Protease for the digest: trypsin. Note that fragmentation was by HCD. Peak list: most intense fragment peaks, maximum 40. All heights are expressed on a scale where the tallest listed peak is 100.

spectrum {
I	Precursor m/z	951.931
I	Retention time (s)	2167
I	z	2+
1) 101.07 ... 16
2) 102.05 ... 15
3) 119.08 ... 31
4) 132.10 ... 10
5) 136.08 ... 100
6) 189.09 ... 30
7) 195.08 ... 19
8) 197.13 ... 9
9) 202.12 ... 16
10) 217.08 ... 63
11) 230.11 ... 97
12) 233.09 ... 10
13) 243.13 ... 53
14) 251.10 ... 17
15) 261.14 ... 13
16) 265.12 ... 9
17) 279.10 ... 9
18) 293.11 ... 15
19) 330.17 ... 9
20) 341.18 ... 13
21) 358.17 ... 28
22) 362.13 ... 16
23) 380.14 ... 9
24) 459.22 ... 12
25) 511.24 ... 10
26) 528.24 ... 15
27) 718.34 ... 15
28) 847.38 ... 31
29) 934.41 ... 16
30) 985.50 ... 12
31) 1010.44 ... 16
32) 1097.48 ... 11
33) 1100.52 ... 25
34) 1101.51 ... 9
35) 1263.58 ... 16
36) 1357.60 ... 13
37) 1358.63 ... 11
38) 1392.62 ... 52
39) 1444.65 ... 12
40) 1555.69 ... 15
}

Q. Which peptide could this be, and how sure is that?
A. TQQTSPDKVDYEYSEL
Confidence: secure

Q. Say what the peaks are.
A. 132.10 (y1); 261.14 (y2); 511.24 (y4); 1357.60 (y11); 1444.65 (y12); 230.11 (b2); 358.17 (b3); 459.22 (b4); 985.50 (b9); 1100.52 (b10); 1263.58 (b11); 1392.62 (b12); 1555.69 (b13); 243.13 (y2-18); 330.17 (y3-18); 528.24 (b5-18); 202.12 (a2); 189.09 (internal-TS); 217.08 (internal-SE); 233.09 (internal-YS-18); 251.10 (internal-YS); 265.12 (internal-YE-28); 279.10 (internal-DY); 293.11 (internal-YE); 341.18 (internal-PDK); 362.13 (internal-EYS-18); 380.14 (internal-EYS); 718.34 (internal-PDKVDY); 101.07 (immonium Q); 102.05 (immonium E); 136.08 (immonium Y)

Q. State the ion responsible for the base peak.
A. m/z 136.08: immonium Y, the immonium ion of tyrosine.